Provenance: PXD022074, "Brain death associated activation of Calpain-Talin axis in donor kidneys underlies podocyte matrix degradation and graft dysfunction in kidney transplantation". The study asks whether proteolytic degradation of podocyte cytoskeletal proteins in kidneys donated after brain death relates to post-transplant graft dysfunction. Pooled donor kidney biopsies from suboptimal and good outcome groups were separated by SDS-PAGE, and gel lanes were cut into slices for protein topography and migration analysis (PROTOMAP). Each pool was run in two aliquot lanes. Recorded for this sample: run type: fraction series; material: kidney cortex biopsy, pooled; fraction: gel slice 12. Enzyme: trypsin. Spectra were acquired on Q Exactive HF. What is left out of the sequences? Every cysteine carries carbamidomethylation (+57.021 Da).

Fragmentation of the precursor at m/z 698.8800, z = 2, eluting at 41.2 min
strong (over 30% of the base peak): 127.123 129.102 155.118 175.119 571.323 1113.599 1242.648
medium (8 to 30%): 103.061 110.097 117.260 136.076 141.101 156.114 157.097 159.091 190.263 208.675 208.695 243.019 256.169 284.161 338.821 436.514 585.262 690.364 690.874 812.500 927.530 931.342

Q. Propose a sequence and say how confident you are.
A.
1. [Delta:H(2)C(2)]-KEWDLKPIADR (90%)

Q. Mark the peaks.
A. 127.123 a1; 155.118 b1; 159.091 Imm-W; 175.119 y1; 256.169 a2; 284.161 b2; 571.323 y5; 585.262 b4; 690.364 precursor-17^2; 812.500 y7; 927.530 y8; 1113.599 y9; 1242.648 y10

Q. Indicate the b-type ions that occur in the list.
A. b1, b2 and b4.

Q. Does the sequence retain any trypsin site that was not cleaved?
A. Missed cleavages: 1; C-terminal to K1.

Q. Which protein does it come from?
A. Delta-1-pyrroline-5-carboxylate dehydrogenase, mitochondrial (ALDH4A1, P30038), residues 114 to 124.

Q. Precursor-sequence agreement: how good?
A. The calculated m/z comes out at 698.8828, for an error of -4.0 ppm.